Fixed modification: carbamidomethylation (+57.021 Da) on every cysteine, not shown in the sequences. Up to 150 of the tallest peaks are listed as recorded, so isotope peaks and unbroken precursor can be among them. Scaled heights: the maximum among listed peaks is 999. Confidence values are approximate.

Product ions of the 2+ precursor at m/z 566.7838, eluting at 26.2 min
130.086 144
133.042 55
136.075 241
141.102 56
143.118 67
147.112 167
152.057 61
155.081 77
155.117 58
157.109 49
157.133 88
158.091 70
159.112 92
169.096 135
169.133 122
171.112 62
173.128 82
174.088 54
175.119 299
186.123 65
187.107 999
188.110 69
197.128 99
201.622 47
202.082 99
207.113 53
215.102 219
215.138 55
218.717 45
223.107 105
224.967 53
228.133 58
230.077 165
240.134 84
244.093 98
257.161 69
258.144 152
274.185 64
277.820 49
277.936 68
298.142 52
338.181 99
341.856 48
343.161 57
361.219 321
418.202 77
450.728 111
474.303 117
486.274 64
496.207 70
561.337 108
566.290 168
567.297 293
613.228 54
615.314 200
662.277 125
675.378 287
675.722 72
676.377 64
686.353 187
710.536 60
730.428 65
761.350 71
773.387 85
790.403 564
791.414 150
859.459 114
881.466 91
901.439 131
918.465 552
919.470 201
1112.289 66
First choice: DVQDNSISVR (confidence 99%)
Modifications: none
Molecular formula: C45H77N15O19
Precursor mass error: +0.9 ppm
Cleavages seen: 8 of 9
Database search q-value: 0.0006
Source protein: Fibronectin (Fn1, P11276)
Residues: 1642-1651
Species: Mus musculus
Observed mass: 1131.553 Da
Residues the ladder does not order: D1-V2
Peak annotations: 187.107: a2, 790.403: y7, 918.465: y8, 361.219: y3, 175.119: y1, 675.378: y6, 215.102: b2, 919.470: y8+i, 230.077: DN internal, 791.414: y7+i, 901.439: y8-17, 474.303: y4, 450.728: y8-18(2+), 561.337: y5, 202.082: NS internal, 244.093: QD internal, 773.387: y7-17, 158.091: y1-17, 188.110: a2+i, 257.161: y2-17, 676.377: y6+i, 274.185: y2, 228.133: VQ internal, 343.161: b3, 174.088: NS-28 internal, 157.109: y1-18

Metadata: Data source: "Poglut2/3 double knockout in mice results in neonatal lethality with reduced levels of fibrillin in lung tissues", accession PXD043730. The sample was obtained from Mus musculus. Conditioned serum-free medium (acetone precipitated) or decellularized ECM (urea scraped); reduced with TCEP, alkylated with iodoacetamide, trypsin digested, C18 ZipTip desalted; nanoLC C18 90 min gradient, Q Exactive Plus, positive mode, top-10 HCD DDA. The digesting enzyme was trypsin. Precursors were fragmented using HCD.